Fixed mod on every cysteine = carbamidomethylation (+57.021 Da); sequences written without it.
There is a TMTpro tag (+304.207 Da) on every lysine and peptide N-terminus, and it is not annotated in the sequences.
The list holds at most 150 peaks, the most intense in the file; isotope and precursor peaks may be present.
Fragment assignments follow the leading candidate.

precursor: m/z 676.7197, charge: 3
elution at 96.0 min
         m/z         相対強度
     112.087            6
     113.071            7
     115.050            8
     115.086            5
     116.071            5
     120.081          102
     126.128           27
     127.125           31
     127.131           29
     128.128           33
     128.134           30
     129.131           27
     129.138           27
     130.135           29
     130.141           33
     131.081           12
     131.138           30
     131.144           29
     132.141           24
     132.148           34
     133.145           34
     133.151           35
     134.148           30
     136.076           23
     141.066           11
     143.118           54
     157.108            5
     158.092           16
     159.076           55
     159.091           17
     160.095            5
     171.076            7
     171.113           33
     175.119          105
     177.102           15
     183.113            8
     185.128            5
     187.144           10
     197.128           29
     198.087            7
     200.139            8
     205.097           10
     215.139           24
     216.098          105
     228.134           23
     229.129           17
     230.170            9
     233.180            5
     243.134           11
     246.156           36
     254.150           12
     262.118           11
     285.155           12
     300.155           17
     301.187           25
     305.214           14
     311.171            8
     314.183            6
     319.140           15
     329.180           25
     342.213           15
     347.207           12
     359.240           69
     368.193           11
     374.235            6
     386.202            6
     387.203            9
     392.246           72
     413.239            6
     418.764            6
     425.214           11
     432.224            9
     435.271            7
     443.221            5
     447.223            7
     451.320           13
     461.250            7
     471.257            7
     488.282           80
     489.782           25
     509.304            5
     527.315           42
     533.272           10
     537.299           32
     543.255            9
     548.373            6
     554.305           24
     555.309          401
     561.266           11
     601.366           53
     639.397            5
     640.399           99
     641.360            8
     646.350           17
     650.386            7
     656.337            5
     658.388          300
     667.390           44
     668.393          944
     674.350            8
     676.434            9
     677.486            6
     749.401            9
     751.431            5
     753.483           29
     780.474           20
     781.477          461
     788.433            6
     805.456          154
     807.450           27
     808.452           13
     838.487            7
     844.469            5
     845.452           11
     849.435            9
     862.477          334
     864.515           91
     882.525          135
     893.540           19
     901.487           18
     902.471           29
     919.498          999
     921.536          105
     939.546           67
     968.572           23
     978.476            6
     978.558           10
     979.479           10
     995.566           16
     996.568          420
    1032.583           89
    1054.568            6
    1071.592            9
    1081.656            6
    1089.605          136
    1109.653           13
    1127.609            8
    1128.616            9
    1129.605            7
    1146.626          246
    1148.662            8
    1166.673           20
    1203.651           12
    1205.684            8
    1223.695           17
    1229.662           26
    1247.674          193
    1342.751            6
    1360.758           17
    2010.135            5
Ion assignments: 112.087 -> imm(R-NH3), 115.050 -> int. GG, 120.081 -> imm(F), 126.128 -> reporter ion, 127.125 -> reporter ion, 127.131 -> reporter ion, 128.128 -> reporter ion, 128.134 -> reporter ion, 129.131 -> reporter ion, 129.138 -> reporter ion, 130.135 -> reporter ion, 130.141 -> reporter ion, 131.081 -> int. TG-CO, 131.138 -> reporter ion, 131.144 -> reporter ion, 132.141 -> reporter ion, 132.148 -> reporter ion, 133.145 -> reporter ion, 133.151 -> reporter ion, 134.148 -> reporter ion, 136.076 -> imm(Y), 141.066 -> int. TG-H2O, 143.118 -> int. GL-CO, 157.108 -> y1-H2O, 158.092 -> y1-NH3, 159.076 -> int. TG, 171.113 -> int. GL, 175.119 -> y1, 177.102 -> int. GF-CO, 185.128 -> int. LA, 187.144 -> int. IT-CO, 197.128 -> int. IT-H2O, 198.087 -> int. TGG-H2O, 205.097 -> int. GF, 215.139 -> int. IT, 216.098 -> int. TGG, 228.134 -> int. GGL, 229.129 -> y2-NH3, 243.134 -> int. LE, 246.156 -> y2, 262.118 -> int. GGF, 285.155 -> int. GGLG, 300.155 -> int. GLE, 301.187 -> y5^2, 305.214 -> cleaved tag, 319.140 -> int. GGFG, 329.180 -> int. ITGG, 342.213 -> y3-NH3, 359.240 -> y3, 392.246 -> b1, 413.239 -> int. GLEL, 447.223 -> int. FGLE, 471.257 -> y4-NH3, 488.282 -> y4, 527.315 -> a2, 537.299 -> b2-H2O, 555.309 -> b2, 601.366 -> y5, 640.399 -> a3, 641.360 -> y6-NH3, 650.386 -> b3-H2O, 658.388 -> y6, 668.393 -> b3, 753.483 -> a4, 781.477 -> b4, 788.433 -> y7-NH3, 805.456 -> y7, 844.469 -> y8-H2O, 845.452 -> y8-NH3, 862.477 -> y8, 864.515 -> b5-H2O, 882.525 -> b5, 901.487 -> y9-H2O, 902.471 -> y9-NH3, 919.498 -> y9, 921.536 -> b6-H2O, 939.546 -> b6, 968.572 -> a7, 978.558 -> b7-H2O, 996.568 -> b7, 1032.583 -> y10, 1071.592 -> y11-H2O, 1081.656 -> a8, 1089.605 -> y11, 1109.653 -> b8, 1128.616 -> y12-H2O, 1129.605 -> y12-NH3, 1146.626 -> y12, 1148.662 -> b9-H2O, 1166.673 -> b9, 1205.684 -> b10-H2O, 1223.695 -> b10, 1229.662 -> y13-H2O, 1247.674 -> y13, 1342.751 -> y14-H2O, 1360.758 -> y14
Call: SYIITGGLGGFGLELAR
Estimated confidence: near certain
PTMs: only the fixed ones
Calculated monoisotopic mass: 2027.1376 Da
Explained intensity: 93%
Source protein: Fatty acid synthase (Fasn, P12785)
Protein's organism: Rattus norvegicus
Measured neutral mass: 2027.137 Da

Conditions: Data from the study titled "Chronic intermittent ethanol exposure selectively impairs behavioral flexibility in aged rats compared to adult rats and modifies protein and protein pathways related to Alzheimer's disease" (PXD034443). Source species: Rattus norvegicus. Experimental condition: material: hippocampus; time: young adult (8 weeks old at start); tmt mix: ethanol gavage and water gavage rats; fraction: 17. enzyme=trypsin. MS/MS acquired on Q Exactive HF.